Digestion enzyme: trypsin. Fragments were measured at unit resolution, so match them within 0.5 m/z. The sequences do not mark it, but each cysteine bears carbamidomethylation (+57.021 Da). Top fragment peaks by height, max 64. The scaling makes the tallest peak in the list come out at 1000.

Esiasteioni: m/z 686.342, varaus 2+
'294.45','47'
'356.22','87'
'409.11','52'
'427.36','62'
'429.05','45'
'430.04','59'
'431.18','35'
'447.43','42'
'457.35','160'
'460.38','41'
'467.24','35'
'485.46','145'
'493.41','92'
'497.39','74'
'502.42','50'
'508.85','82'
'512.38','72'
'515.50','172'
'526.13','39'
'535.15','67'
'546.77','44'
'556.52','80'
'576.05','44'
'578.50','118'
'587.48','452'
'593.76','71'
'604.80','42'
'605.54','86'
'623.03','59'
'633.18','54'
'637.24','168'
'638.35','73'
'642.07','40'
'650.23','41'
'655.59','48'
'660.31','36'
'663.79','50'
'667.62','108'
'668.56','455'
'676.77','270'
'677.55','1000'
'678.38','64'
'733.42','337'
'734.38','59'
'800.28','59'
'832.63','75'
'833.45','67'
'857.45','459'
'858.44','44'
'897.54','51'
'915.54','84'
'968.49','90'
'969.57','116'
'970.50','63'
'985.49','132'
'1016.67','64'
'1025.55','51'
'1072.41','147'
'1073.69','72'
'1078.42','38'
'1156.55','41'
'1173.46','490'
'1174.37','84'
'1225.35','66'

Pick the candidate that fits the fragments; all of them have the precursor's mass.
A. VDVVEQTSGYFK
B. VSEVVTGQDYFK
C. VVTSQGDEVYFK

C.

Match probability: 0.99
Annotated peaks: 457.35 [y3], 556.52 [y4], 857.45 [y7], 985.49 [y8], 493.41 [y8^2], 1072.41 [y9], 1173.46 [y10], 587.48 [y10^2], 637.24 [y11^2], 515.50 [b5], 915.54 [b9], 968.49 [y8-NH3], 1156.55 [y10-NH3], 578.50 [y10-H2O^2], 497.39 [b5-H2O], 897.54 [b9-H2O], 677.55 [p-H2O^2], 858.44 [y7 isotope], 1174.37 [y10 isotope]